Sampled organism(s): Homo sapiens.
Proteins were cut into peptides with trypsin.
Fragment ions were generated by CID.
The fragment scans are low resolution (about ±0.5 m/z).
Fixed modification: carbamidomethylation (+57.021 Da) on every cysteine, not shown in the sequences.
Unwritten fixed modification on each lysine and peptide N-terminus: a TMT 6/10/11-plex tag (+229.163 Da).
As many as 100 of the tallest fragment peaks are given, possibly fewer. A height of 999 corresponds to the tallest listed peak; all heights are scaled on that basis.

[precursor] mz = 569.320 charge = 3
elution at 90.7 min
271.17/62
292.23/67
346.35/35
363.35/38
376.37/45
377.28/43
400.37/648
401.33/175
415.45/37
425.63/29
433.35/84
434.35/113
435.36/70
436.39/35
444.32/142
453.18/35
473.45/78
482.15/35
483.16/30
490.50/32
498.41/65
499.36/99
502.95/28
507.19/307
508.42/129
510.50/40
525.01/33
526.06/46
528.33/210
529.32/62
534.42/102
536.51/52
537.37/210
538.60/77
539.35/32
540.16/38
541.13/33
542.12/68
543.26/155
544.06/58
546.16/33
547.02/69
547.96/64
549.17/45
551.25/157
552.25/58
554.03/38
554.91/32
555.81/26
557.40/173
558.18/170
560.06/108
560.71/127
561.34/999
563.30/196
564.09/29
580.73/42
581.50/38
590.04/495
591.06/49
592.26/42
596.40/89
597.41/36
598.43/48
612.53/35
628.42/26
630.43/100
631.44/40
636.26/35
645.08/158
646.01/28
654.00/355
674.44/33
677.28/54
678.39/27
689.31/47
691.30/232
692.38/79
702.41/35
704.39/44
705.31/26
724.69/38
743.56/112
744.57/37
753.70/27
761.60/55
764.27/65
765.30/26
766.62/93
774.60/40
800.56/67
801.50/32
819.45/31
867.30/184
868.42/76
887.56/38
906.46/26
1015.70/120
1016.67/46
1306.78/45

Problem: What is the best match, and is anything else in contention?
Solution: SLLSLGSQYQPQR (confident, 99%)

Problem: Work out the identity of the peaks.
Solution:
- y3, 400.37
- y4, 528.33
- y5, 691.30
- y6, 819.45
- y7, 906.46
- b3, 543.26
- b4, 630.43
- b5, 743.56
- b6, 800.56
- b7, 887.56
- b7++, 444.32
- b8, 1015.70
- b9++, 590.04
- b10, 1306.78
- b10++, 654.00
- b12++, 766.62
- b8-H2O++, 499.36
- b10-H2O++, 645.08
- y3 iso1, 401.33
- y4 iso1, 529.32
- b4 iso1, 631.44
- y5 iso1, 692.38
- b5 iso1, 744.57
- b6 iso1, 801.50
- b8 iso1, 1016.67

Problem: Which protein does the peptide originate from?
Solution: Protein-lysine 6-oxidase (LOX, P28300), residues 56 to 68.